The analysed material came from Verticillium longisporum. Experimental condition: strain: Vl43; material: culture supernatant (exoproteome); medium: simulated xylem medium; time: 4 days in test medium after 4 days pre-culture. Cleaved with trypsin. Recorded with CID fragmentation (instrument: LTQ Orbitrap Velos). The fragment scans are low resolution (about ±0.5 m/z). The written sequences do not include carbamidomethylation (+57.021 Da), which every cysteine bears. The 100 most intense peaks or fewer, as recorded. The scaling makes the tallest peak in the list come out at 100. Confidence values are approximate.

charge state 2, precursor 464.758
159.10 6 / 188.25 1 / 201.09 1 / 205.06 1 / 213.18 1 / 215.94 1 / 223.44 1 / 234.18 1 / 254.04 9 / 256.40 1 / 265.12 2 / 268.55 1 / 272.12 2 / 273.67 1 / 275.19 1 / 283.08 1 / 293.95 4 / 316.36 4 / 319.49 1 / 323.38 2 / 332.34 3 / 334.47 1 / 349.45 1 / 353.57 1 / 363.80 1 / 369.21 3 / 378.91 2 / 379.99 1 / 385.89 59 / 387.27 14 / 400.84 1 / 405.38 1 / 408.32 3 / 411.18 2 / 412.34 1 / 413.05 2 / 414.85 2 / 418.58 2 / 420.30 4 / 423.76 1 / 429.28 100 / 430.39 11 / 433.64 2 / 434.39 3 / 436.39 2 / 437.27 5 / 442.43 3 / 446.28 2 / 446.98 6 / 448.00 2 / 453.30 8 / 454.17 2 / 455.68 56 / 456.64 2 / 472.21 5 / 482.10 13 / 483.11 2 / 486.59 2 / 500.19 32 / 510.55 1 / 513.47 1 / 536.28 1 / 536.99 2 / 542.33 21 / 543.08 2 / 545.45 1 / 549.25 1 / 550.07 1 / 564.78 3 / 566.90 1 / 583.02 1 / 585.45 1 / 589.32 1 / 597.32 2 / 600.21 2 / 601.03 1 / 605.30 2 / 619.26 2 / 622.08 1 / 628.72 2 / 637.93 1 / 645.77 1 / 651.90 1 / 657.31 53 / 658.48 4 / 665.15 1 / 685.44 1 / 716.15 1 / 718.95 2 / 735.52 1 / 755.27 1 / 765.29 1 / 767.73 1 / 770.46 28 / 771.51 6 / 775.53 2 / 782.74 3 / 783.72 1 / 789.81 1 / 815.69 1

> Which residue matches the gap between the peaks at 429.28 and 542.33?
The match is leucine or isoleucine (L/I): gap 113.05, residue mass 113.08.

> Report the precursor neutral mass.
Taking the proton mass 1.00728 off the m/z and then multiplying by 2 gives 927.501 Da.

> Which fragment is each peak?
332.34 -> y3 +GQK, 429.28 -> y4 +P, 542.33 -> y5 +I, 657.31 -> y6 +D, 770.46 -> y7 +L, 385.89 -> y7²⁺, 159.10 -> b2 +AS, 387.27 -> b4 +LD, 500.19 -> b5 +I, 597.32 -> b6 +P, 254.04 -> b3-H2O, 369.21 -> b4-H2O, 482.10 -> b5-H2O, 455.68 -> precursor-H2O²⁺, 430.39 -> y4+i, 483.11 -> b5-H2O+i, 658.48 -> y6+i, 771.51 -> y7+i

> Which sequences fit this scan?
1. ASLDIPGQK, 99%